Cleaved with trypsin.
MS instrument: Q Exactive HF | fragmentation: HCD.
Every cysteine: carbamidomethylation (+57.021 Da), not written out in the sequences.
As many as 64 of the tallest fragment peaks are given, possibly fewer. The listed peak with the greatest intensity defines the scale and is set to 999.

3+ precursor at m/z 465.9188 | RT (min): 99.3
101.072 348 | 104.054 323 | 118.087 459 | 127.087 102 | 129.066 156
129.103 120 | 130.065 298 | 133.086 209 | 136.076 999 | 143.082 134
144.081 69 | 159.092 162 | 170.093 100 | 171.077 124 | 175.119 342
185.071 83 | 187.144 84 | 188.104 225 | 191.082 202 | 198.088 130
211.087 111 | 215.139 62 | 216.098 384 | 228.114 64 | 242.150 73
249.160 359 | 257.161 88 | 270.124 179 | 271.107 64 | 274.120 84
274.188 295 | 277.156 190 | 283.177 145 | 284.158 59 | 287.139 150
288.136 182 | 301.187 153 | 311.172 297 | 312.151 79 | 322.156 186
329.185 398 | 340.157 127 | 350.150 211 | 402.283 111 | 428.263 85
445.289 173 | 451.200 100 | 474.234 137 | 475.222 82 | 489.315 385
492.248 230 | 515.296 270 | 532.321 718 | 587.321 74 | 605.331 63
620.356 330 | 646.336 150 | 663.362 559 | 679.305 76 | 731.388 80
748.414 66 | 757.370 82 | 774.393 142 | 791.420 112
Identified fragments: immonium Q (101.072), immonium M (104.054), immonium Y (136.076), y1 (175.119), int(TL-CO) (187.144), a2 (188.104), b2-H2O (198.088), int(TL) (215.139), b2 (216.098), int(LQ) (242.150), int(LY-CO) (249.160), y2-NH3 (257.161), y2 (274.188), int(LY) (277.156), a3 (301.187), b3-H2O (311.172), b3 (329.185), y3-NH3 (428.263), y3 (445.289), b4-H2O (474.234), b4-NH3 (475.222), b4 (492.248), y4-NH3 (515.296), y4 (532.321), b5-H2O (587.321), b5 (605.331), y5-NH3 (646.336), y5 (663.362), y6-NH3 (774.393), y6 (791.420)
Call: NTLYLQMSK[+43.0058]VR
Match probability: 0.90
Also possible: none
PTMs: carbamylation on K9
Chemical formula: C60H102N18O18S
Calculated mass: 1394.7340 Da
Matched intensity: 60%
Bonds covered: 9 of 10
Residues the ladder does not order: N1-T2